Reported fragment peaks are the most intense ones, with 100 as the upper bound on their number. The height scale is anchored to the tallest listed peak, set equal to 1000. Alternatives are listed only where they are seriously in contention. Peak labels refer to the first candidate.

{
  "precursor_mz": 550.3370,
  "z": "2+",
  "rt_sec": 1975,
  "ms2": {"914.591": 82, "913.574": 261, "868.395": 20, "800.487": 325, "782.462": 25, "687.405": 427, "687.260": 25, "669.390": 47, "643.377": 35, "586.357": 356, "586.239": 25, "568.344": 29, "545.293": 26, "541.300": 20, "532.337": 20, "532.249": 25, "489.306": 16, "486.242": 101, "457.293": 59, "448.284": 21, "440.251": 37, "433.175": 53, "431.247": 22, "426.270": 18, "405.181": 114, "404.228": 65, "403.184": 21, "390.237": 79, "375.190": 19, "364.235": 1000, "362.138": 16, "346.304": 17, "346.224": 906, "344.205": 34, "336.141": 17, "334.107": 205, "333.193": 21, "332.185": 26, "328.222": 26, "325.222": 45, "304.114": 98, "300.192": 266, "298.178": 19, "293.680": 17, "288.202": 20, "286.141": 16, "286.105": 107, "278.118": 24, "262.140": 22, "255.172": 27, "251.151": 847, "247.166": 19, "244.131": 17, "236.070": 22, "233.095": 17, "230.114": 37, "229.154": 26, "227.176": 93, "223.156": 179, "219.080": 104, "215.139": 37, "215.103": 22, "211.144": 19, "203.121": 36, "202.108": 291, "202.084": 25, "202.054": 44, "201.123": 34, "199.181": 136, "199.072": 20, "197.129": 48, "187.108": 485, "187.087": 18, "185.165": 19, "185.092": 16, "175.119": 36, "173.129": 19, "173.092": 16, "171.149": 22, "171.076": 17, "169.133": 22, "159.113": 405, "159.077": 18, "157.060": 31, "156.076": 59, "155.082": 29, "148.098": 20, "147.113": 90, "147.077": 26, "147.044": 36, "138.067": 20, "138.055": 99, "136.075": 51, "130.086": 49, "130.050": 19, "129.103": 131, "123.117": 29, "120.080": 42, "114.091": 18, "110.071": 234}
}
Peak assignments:
y1-H2O: 129.103
y1-NH3: 130.086
y1: 147.113
a2: 159.113
b2: 187.108
y2-H2O: 244.131
y2: 262.140
y5++: 293.680
internal TPV: 298.178
b3: 300.192
internal PVK: 325.222
internal IIT: 328.222
y6++: 344.205
y3: 390.237
internal TPVK: 426.270
internal PVKD: 440.251
y8-H2O++: 448.284
y8++: 457.293
y4: 489.306
y5-H2O: 568.344
y5: 586.357
y6-H2O: 669.390
y6: 687.405
y7: 800.487
y8: 913.574
Potential peptides: {"SVIITPVKDK": "90%"}
Mods: none | Mass error: -4.9 ppm | Cleavages seen: 8 of 9 | Source protein: Carotenoid-cleaving dioxygenase, mitochondrial (bco2a, F1QU45) | Taxon: Danio rerio | Precursor neutral mass: 1098.659 Da

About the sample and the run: Sample origin: Danio rerio. Digestion: trypsin. The peptide ions were fragmented by HCD; the mass spectrometer was Orbitrap Exploris 480.